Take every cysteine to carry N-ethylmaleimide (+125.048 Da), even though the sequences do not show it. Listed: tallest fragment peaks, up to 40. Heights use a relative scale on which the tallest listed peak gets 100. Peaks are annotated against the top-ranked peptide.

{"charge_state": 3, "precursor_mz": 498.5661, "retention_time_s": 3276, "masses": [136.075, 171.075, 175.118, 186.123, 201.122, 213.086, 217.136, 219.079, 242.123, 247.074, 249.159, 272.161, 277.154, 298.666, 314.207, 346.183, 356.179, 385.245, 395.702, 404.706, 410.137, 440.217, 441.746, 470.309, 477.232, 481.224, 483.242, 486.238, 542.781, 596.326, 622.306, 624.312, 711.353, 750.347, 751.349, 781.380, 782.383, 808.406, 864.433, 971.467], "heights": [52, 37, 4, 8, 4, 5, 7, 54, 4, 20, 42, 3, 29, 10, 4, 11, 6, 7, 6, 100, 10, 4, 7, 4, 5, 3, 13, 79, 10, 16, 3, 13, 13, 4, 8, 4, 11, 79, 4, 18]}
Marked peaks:
| m/z | ion |
|---|---|
| 175.118 | y1 +R |
| 346.183 | y3 +GN |
| 483.242 | y4 +H |
| 242.123 | y4++ |
| 596.326 | y5 +L |
| 298.666 | y5++ |
| 711.353 | y6 +D |
| 356.179 | y6++ |
| 808.406 | y7 +P |
| 404.706 | y7++ |
| 971.467 | y8 +Y |
| 486.238 | y8++ |
| 542.781 | y9++ +L |
| 624.312 | y10++ +Y |
| 247.074 | b2 +DM |
| 410.137 | b3 +Y |
| 395.702 | y7-H2O++ |
| 477.232 | y8-H2O++ |
| 219.079 | a2 |
| 213.086 | internal PD |
| 249.159 | internal YL-CO |
| 277.154 | internal YL |
| 440.217 | internal YLY |
| 136.075 | immonium Y |
Peptide call: DMYLYPDLHGNR
Match confidence: 99%
Mods: none
Calculated monoisotopic mass: 1492.6769 Da
Precursor mass error: -0.3 ppm
Share of listed intensity explained: 84%
Backbone bonds with an ion: 9 of 11
Neutral mass: 1492.676 Da
Order not shown by the fragments: D1-M2, G10-N11

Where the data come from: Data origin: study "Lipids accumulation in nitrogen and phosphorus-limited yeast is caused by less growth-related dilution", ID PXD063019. Species in the dataset: Yarrowia lipolytica and Rhodotorula toruloides. Sample details: strain: IFO0880; material: cells; method: label-free data-dependent acquisition, Orbitrap Fusion Lumos. The protein sample was treated with trypsin for digestion. The fragments were produced by HCD.